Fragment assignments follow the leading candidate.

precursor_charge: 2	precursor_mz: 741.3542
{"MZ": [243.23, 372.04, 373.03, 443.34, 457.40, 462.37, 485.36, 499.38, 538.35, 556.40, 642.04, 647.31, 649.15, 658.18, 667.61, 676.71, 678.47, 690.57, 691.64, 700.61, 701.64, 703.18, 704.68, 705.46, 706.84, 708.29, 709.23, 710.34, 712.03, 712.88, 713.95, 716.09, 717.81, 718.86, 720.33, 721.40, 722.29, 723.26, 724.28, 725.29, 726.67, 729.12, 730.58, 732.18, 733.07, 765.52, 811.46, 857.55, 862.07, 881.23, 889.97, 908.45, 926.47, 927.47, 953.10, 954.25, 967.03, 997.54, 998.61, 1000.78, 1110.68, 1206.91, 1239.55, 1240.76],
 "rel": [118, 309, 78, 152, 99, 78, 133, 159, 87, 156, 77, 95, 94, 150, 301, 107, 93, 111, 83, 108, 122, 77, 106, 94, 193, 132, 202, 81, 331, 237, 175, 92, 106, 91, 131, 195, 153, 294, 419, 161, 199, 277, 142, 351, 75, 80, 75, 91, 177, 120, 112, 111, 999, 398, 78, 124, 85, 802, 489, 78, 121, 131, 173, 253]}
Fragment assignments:
| m/z | ion |
|---|---|
| 243.23 | b2 |
| 372.04 | b3 |
| 373.03 | b3 iso1 |
| 457.40 | a4 |
| 485.36 | b4 |
| 499.38 | y9++ |
| 538.35 | b5-H2O |
| 556.40 | b5 |
| 724.28 | y6 |
| 725.29 | y6 iso1 |
| 732.18 | p-H2O++ |
| 811.46 | y7 |
| 908.45 | y8-H2O |
| 926.47 | y8 |
| 927.47 | y8 iso1 |
| 997.54 | y9 |
| 998.61 | y9 iso1 |
| 1110.68 | y10 |
| 1239.55 | y11 |
Assignment: LEEIAN[+0.9840]SYEGVEK (almost certain)
Formula: C64H100N14O26 | Precursor error: +0.4 ppm | Bonds covered: 6 of 12 | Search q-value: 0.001 | Species: Clostridioides difficile | Order not fixed by the main ion series: L1-E2, Y8-K13

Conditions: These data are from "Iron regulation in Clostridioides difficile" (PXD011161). Organism(s): Clostridioides difficile 050-P50-2011. Sample conditions: material: cells (cytoplasmic proteome); genotype: wild type; treatment: low iron; dose: 0.2 µM iron; time: exponential growth phase; medium: Clostridium difficile minimal medium (CDMM). The enzyme used for digestion was trypsin. The mass spectrometer used was LTQ Orbitrap Elite, with CID as the fragmentation method. Fragment masses are of low resolution, good to about 0.5 m/z.